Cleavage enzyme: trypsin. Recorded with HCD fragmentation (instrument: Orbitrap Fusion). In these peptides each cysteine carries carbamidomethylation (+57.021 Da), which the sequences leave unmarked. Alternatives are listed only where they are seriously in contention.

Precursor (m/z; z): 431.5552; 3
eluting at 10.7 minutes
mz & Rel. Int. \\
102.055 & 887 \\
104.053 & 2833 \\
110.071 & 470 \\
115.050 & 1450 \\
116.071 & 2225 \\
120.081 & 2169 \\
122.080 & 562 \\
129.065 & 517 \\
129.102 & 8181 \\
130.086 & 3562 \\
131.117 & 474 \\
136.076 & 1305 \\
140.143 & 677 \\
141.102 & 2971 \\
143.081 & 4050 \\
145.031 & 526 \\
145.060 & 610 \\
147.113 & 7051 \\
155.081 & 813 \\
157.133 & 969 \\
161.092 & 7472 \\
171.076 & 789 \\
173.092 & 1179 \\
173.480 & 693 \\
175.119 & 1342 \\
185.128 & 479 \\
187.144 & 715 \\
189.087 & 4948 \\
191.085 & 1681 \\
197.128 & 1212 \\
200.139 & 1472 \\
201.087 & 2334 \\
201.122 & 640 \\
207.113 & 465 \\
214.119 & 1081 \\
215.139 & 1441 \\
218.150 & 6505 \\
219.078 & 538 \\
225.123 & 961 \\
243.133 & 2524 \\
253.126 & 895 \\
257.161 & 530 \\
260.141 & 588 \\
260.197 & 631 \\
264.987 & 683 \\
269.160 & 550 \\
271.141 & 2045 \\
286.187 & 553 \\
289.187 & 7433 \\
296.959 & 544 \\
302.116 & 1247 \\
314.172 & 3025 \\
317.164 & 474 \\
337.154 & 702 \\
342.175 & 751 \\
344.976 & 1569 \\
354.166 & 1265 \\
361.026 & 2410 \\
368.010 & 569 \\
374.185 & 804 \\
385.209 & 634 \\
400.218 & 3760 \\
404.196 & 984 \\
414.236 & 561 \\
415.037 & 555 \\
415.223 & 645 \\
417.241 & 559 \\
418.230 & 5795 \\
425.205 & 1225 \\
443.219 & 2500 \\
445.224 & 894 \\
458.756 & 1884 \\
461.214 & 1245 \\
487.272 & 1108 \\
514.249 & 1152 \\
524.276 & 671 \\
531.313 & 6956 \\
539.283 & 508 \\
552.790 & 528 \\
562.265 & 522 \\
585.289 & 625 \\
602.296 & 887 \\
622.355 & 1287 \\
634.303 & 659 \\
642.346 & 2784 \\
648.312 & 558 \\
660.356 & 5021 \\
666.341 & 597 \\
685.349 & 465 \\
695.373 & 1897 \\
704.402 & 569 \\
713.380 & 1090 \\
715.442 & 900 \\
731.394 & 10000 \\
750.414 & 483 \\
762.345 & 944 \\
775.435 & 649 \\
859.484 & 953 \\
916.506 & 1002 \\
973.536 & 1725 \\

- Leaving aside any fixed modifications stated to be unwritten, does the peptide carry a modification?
  Yes: a diglycine remnant of ubiquitin on K4.

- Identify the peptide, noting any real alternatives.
  TSMK[GG]AELEAAK
Conf.: 99%

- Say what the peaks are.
  Imm-E at 102.055, Imm-M at 104.053, y1-H2O at 129.102, y1-NH3 at 130.086, internal AA at 143.081, y1 at 147.113, a2 at 161.092, b2-H2O at 171.076, internal AE-CO at 173.092, b2 at 189.087, internal SM-CO at 191.085, y2-H2O at 200.139, internal AE at 201.087, y2-NH3 at 201.122, internal EL-CO at 215.139, y2 at 218.150, internal SM at 219.078, internal EL-H2O at 225.123, internal EL at 243.133, y3 at 289.187, b3-H2O at 302.116, internal AEL at 314.172, internal MK[GG] at 374.185, internal LEAA at 385.209, y4-H2O at 400.218, y4 at 418.230, internal MK[GG]A at 445.224, y8^2+ at 487.272, y5 at 531.313, y9^2+ at 552.790, b4 at 562.265, y6-H2O at 642.346, y6 at 660.356, y7-H2O at 713.380, y7 at 731.394, b6 at 762.345, y8 at 973.536

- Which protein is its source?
  Solute carrier family 22 member 27 (Slc22a27, Q76M72), residues 321 to 331; it is shared, with other genes numbering 1.

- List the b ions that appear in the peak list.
  b2, b4 and b6.

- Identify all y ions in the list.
  y1, y2, y3, y4, y5, y6, y7, y8 and y9.